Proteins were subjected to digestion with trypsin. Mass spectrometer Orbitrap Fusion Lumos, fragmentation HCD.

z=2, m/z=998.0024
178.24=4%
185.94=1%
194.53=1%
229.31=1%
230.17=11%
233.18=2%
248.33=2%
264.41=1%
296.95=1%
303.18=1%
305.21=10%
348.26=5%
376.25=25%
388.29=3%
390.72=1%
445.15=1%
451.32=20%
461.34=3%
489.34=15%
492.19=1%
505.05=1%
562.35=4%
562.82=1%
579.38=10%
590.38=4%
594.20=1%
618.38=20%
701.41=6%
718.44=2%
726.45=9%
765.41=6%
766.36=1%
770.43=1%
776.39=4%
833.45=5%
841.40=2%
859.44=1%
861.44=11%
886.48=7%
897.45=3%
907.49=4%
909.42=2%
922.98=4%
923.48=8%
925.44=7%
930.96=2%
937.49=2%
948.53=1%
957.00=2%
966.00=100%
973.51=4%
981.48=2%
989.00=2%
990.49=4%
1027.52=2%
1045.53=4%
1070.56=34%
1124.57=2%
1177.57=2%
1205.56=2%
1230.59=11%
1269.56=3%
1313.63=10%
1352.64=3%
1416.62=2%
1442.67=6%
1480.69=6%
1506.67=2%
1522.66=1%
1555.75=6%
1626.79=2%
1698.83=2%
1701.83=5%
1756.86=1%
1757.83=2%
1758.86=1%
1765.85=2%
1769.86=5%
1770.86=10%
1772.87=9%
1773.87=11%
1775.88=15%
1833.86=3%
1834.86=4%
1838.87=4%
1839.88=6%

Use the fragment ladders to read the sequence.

Precursor m/z 998.0024 at 2+ works out to 1993.990 Da neutral mass.

y series, C-terminal residue first, counted from water plus a proton (19.018):
y1 451.32: +432.30 = K(+304.21)
y2 579.38: +128.06 = Q
y3 726.45: +147.07 = F
y4 886.48: +160.03 = C(+57.02)
y5 973.51: +87.03 = S
y6 1070.56: +97.05 = P
y7 1230.59: +160.03 = C(+57.02)
y9 1506.67: +276.08 = a gap, perhaps E + M(+15.99)
From the last y ion to the intact peptide (MH+): 488.33 = a gap, perhaps A + L/I, after taking off the terminal +304.21

b series, N-terminal end first, starting from the mass of a proton (1.007):
b1 376.25: +375.24 = A with the terminal +304.21
b2 489.34: +113.09 = L/I
b3 618.38: +129.04 = E
b4 765.41: +147.03 = M(+15.99)
b5 925.44: +160.03 = C(+57.02)
b? 1269.56: +344.12 = unidentified residues
b? 1416.62: +147.06 = F
Remainder from the last b ion to MH+ minus water: 560.37 = a gap, perhaps K(+304.21) + Q

It matches [+304.2071]-ALEM[+15.9949]C[+57.0215]PSC[+57.0215]FQK[+304.2071], which is 1993.992 Da by calculation. The ladders do not distinguish L from I.

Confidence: 0.99
Interpreted peaks: 966.00 (precursor-CH4SO^2) | 1070.56 (y6) | 376.25 (b1) | 618.38 (b3) | 451.32 (y1) | 489.34 (b2) | 861.44 (b5-CH4SO) | 1230.59 (y7) | 1313.63 (y8-CH4SO) | 579.38 (y2) | 305.21 (intact tag) | 726.45 (y3) | 886.48 (y4) | 925.44 (b5) | 701.41 (b4-CH4SO) | 1442.67 (y9-CH4SO) | 765.41 (b4) | 1555.75 (y10-CH4SO) | 1480.69 (b10-CH4SO) | 348.26 (a1) | 590.38 (a3) | 1045.53 (b7-CH4SO) | 973.51 (y5) | 562.35 (y2-NH3) | 897.45 (a5) | 1269.56 (b8) | 1352.64 (b9-CH4SO) | 461.34 (a2) | 1205.56 (b8-CH4SO) | 989.00 (precursor-H2O^2) | 1506.67 (y9) | 1416.62 (b9) | 492.19 (internal PSC[+57.0215]F)